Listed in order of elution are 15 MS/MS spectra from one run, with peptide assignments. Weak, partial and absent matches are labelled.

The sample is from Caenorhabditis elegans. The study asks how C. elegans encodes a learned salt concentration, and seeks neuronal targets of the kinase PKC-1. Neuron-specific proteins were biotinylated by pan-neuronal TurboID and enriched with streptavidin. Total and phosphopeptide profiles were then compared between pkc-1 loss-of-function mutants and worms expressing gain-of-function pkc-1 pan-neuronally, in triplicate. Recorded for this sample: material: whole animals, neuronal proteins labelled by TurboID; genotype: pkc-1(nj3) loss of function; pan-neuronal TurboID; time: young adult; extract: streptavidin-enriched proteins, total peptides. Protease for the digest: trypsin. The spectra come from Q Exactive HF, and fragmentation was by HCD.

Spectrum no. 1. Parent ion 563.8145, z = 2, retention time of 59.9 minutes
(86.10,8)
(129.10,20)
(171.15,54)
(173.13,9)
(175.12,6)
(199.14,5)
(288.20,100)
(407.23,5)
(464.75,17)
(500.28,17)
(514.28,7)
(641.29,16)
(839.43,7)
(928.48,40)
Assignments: 175.12 (y1), 288.20 (y2), 500.28 (y4), 407.23 (y7++), 928.48 (y8), 464.75 (y8++), 514.28 (y9++), 199.14 (b2), 839.43 (b8), 171.15 (a2), 86.10 (immonium L/I)
Assignment: VVN[Deamidated]GQKPDIR
ID confidence: probable, 95%
Modified residues: deamidation on N3
Mass error: +0.2 ppm
Measured neutral mass: 1125.614 Da

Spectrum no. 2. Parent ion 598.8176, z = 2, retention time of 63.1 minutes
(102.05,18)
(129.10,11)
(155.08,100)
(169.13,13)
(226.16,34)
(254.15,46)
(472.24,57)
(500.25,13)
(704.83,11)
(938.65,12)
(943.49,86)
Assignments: 943.49 (y8), 472.24 (y8++), 155.08 (b2), 254.15 (b3), 129.10 (y1-H2O), 226.16 (a3), 102.05 (immonium E)
Assignment: PGVPLDEREGK
ID confidence: possible, 60%
Measured neutral mass: 1195.621 Da

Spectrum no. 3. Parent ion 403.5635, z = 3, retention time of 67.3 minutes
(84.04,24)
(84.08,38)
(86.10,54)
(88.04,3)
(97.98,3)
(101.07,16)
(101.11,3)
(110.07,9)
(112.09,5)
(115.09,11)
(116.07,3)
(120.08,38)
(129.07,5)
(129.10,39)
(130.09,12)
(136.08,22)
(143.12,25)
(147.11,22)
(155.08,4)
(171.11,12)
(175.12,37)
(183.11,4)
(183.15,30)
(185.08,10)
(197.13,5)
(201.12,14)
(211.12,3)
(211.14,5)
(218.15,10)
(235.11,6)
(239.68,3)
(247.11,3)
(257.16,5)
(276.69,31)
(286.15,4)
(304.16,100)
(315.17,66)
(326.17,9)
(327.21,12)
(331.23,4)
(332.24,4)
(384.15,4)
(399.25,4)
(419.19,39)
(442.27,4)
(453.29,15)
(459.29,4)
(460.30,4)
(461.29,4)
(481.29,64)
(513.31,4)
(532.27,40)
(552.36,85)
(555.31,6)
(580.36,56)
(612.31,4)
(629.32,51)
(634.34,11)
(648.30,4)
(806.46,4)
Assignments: 175.12 (y1), 304.16 (y2), 419.19 (y3), 532.27 (y4), 629.32 (y5), 315.17 (y5++), 555.31 (y10++), 171.11 (b2), 327.21 (b3), 481.29 (b5), 580.36 (b6), 286.15 (y2-H2O), 143.12 (a2), 453.29 (a5), 552.36 (a6), 155.08 (internal PG), 183.15 (internal PL-CO), 197.13 (internal VP), 211.14 (internal PL), 326.17 (internal PLD), 84.04 (immonium E-H2O), 86.10 (immonium L/I), 88.04 (immonium D), 112.09 (immonium R-NH3)
Assignment: VARPGVPLDER
ID confidence: confident, 99%
Modified residues: none
Mass error: +1.1 ppm
Measured neutral mass: 1207.669 Da
Peptide ends: one end was not made by the enzyme

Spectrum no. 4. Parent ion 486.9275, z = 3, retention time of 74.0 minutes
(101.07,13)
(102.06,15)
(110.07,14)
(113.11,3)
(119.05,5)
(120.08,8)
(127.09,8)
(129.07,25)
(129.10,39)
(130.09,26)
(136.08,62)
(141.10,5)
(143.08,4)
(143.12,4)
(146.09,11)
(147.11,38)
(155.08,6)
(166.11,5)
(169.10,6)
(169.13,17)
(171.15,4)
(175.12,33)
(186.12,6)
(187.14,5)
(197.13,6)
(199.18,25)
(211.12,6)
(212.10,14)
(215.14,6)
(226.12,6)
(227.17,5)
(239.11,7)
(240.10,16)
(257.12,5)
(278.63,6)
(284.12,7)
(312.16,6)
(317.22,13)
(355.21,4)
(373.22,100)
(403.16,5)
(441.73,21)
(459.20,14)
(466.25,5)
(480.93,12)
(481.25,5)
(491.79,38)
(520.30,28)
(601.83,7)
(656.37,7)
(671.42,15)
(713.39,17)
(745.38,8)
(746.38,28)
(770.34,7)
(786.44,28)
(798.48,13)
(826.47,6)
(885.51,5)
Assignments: 175.12 (y1), 373.22 (y3), 671.42 (y5), 786.44 (y6), 885.51 (y7), 491.79 (y8++), 520.30 (y9++), 601.83 (y10++), 257.12 (b2), 355.21 (y3-H2O), 239.11 (b2-H2O), 240.10 (b2-NH3), 403.16 (b3-NH3), 459.20 (b4-H2O), 770.34 (b7-H2O), 101.07 (a1), 480.93 (precursor-H2O+++), 481.25 (precursor-NH3+++), 127.09 (internal GP-CO), 155.08 (internal GP), 169.13 (internal PV-CO), 197.13 (internal PV), 312.16 (internal PVD), 136.08 (immonium Y)
Assignment: QQYGPVDK[Carbamidomethyl]LPTR
ID confidence: likely, 70%
Measured neutral mass: 1457.761 Da

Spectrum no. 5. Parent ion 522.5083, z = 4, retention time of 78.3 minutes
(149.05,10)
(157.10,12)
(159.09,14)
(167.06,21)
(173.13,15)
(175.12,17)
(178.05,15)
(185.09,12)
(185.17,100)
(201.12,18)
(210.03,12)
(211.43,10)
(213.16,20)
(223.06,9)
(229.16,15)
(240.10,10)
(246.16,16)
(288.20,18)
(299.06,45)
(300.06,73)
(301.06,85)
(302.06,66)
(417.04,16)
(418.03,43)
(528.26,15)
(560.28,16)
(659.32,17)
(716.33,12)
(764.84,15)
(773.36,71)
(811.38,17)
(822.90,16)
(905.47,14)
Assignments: 175.12 (y1), 288.20 (y2), 528.26 (y8++), 716.33 (y11++), 773.36 (y12++), 822.90 (y13++), 213.16 (b2), 764.84 (y12-NH3++), 185.17 (a2)
Assignment: LVETVNNN[Deamidated]FSERHEEIR
ID confidence: likely, 70%
Alternative assignments: LVETVNN[Deamidated]NFSERHEEIR (unlikely, 20%)
Same sequence; the site is what is uncertain.
Measured neutral mass: 2086.004 Da

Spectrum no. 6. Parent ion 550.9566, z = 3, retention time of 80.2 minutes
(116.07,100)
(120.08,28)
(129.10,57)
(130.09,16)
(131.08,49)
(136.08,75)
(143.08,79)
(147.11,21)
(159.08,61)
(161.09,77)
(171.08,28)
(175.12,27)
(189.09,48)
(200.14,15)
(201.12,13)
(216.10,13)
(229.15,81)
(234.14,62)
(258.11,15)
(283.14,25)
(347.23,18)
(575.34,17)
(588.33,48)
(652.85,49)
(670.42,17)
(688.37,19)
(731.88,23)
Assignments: 147.11 (y1), 234.14 (y2), 347.23 (y3), 575.34 (y5), 588.33 (y11++), 652.85 (y12++), 688.37 (y13++), 731.88 (y14++), 189.09 (b2), 129.10 (y1-H2O), 130.09 (y1-NH3), 171.08 (b2-H2O), 258.11 (b3-H2O), 161.09 (a2), 131.08 (internal SA-CO), 159.08 (internal SA), 201.12 (internal LS), 216.10 (internal TN)
Assignment: STSAEGSTNLKEVLSK
ID confidence: confident, 99%
Modified residues: none
Mass error: +0.5 ppm
Measured neutral mass: 1649.848 Da
Peptide ends: one end was not made by the enzyme

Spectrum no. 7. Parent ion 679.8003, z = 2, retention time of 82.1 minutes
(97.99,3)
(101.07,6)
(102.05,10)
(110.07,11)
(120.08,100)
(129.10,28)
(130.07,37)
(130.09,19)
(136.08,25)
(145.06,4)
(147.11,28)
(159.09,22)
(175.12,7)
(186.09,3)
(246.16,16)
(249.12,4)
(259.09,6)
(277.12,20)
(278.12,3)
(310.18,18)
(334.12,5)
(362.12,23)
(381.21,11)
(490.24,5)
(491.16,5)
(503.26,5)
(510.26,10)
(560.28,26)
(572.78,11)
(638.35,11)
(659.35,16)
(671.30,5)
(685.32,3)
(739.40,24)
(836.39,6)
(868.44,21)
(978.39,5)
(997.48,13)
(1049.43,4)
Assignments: 147.11 (y1), 310.18 (y2), 381.21 (y3), 510.26 (y4), 638.35 (y5), 739.40 (y6), 868.44 (y7), 997.48 (y8), 572.78 (y9++), 362.12 (b3), 491.16 (b4), 978.39 (b8), 1049.43 (b9), 129.10 (y1-H2O), 130.09 (y1-NH3), 490.24 (y8-H2O++), 334.12 (a3), 671.30 (precursor-NH3++), 249.12 (internal FE-CO), 259.09 (internal EE), 277.12 (internal FE), 102.05 (immonium E), 120.08 (immonium F), 136.08 (immonium Y)
Assignment: C[Pyro-carbamidomethyl]AFEETKEAYK
ID confidence: likely, 75%
Measured neutral mass: 1357.586 Da

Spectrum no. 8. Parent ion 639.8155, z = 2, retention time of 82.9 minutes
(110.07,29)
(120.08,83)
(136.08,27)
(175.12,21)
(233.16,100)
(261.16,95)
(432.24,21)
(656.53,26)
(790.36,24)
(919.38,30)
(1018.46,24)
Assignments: 432.24 (y4), 790.36 (y8), 919.38 (y9), 1018.46 (y10), 261.16 (b2), 233.16 (a2), 120.08 (immonium F)
Assignment: FLVEN[Deamidated]GADVGEK
ID confidence: probable, 85%
Modified residues: deamidation on N5
Mass error: +2.0 ppm
Measured neutral mass: 1277.616 Da

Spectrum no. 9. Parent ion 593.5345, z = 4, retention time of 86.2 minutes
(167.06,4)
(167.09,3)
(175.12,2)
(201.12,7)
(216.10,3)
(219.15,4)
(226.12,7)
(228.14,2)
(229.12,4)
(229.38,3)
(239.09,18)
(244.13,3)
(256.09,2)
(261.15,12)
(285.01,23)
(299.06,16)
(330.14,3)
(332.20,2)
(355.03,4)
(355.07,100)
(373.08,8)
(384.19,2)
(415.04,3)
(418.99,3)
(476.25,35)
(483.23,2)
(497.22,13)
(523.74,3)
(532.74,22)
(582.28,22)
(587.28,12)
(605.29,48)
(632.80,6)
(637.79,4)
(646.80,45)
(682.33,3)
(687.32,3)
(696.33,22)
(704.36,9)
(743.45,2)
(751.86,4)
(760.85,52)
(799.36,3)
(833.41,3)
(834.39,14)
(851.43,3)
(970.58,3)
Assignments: 261.15 (y2), 332.20 (y3), 476.25 (y5), 605.29 (y6), 704.36 (y7), 851.43 (y8), 799.36 (b7), 497.22 (b8++), 532.74 (b9++), 582.28 (b10++), 646.80 (b11++), 696.33 (b12++), 760.85 (b13++), 834.39 (b14++), 244.13 (y2-NH3), 587.28 (y6-H2O), 833.41 (y8-H2O), 523.74 (b9-H2O++), 637.79 (b11-H2O++), 751.86 (b13-H2O++), 201.12 (internal VE-CO), 216.10 (internal GSA), 229.12 (internal VE), 330.14 (internal GSAN)
Assignment: EGERPTEH[Carbamidomethyl]AVEVEFVEGSANK
ID confidence: possible, 60%
Measured neutral mass: 2370.109 Da

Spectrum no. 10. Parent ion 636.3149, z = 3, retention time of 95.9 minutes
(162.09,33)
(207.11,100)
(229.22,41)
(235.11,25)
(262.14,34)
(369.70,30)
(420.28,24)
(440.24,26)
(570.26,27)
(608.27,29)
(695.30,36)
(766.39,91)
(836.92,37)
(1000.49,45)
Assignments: 262.14 (y2), 608.27 (y5), 695.30 (y6), 836.92 (y15++), 235.11 (b2), 1000.49 (b9), 207.11 (a2), 570.26 (internal PSNRD)
Assignment: FSPSNRDPVIVSAGW[Dioxidation]DK
ID confidence: possible, 40%
Measured neutral mass: 1905.923 Da

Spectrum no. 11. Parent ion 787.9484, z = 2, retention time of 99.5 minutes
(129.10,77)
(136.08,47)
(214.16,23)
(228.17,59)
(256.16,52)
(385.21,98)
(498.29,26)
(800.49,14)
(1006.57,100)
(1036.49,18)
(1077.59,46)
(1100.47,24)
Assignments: 1006.57 (y10), 1077.59 (y11), 256.16 (b2), 385.21 (b3), 498.29 (b4), 129.10 (a1), 228.17 (a2)
Assignment: [Carbamidomethyl]-VVEIAPAPALPEGVR
ID confidence: unlikely, 35%
Measured neutral mass: 1573.882 Da

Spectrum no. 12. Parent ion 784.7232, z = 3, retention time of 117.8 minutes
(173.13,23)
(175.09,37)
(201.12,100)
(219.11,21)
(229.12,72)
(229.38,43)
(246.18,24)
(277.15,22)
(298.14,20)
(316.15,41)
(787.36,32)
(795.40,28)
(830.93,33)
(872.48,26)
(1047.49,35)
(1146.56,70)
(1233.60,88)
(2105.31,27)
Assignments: 246.18 (y2), 1146.56 (y9), 1233.60 (y10), 795.40 (y14++), 830.93 (y15++), 229.12 (b2), 316.15 (b3), 298.14 (b3-H2O), 201.12 (a2), 219.11 (internal AF)
Assignment: LDSASAFAGSVISPH[Carbamidomethyl]YDSLMVK
ID confidence: unlikely, 30%
Alternative assignments: LDSASAFAGSVISPHYD[Carbamidomethyl]SLMVK (unlikely, 5%)
Same sequence; the site is what is uncertain.
Measured neutral mass: 2351.148 Da

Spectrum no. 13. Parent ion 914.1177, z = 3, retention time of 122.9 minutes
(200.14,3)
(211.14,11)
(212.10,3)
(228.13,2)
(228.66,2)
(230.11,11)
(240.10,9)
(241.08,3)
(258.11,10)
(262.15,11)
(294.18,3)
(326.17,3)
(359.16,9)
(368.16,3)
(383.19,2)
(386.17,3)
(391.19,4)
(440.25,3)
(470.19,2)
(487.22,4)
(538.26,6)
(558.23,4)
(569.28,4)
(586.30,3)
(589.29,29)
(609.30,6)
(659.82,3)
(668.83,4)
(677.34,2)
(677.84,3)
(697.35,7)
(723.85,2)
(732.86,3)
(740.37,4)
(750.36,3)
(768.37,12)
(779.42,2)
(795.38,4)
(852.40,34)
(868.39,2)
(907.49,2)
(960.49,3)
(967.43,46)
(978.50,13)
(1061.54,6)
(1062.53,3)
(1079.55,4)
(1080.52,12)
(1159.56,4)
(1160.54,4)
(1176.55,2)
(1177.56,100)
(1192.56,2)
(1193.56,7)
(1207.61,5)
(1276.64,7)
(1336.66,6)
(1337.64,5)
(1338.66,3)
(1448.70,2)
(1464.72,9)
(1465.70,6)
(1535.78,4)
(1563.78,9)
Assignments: 262.15 (y2), 391.19 (y3), 569.28 (y10++), 211.14 (b2), 326.17 (b3), 589.29 (y11-NH3++), 228.13 (internal GAV)
Assignment: IPDNHGDEVGIEIRGAVDKSVM[Oxidation]ESR isolated at M+1
ID confidence: unlikely, 25%
Measured neutral mass: 2739.331 Da (M+1 peak)

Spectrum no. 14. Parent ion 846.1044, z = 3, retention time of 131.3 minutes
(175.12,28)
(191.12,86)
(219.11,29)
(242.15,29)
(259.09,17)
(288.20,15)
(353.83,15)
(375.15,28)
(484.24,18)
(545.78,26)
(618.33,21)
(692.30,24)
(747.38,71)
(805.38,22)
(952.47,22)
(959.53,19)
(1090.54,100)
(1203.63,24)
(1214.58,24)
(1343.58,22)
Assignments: 175.12 (y1), 288.20 (y2), 618.33 (y4), 747.38 (y5), 959.53 (y7), 242.15 (b2), 1090.54 (b10), 545.78 (b10++), 1203.63 (b11), 375.15 (internal TGTD), 484.24 (internal PVSEA)
Assignment: LQVEHPVSEAITGTDLVEW[Oxidation]QLR
ID confidence: possible, 40%
Measured neutral mass: 2535.291 Da

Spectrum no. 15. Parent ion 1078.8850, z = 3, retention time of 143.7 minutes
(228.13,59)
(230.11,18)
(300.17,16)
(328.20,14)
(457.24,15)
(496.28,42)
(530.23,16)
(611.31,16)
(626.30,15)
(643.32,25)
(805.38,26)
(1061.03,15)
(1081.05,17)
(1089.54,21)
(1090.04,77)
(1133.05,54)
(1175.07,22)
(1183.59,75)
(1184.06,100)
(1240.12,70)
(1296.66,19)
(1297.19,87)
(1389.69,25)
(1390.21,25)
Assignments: 496.28 (y4), 611.31 (y5), 805.38 (y7), 1061.03 (y19++), 1089.54 (y20++), 1133.05 (y21++), 1183.59 (y22++), 1240.12 (y23++), 1296.66 (y24++), 1389.69 (y25++), 228.13 (b2), 457.24 (b4), 643.32 (b5), 1081.05 (y20-NH3++), 1175.07 (y22-NH3++), 626.30 (b5-NH3), 230.11 (internal TQ), 300.17 (internal WL), 530.23 (internal NTQW)
Assignment: INTQWLLTSGTTEANAWK[Methyl]STLVGHDTFTK
ID confidence: unlikely, 20%
Alternative assignments: INTQWLLTSGTTE[Methyl]ANAWKSTLVGHDTFTK (unlikely, 15%)
Same sequence; the site is what is uncertain.
Measured neutral mass: 3233.633 Da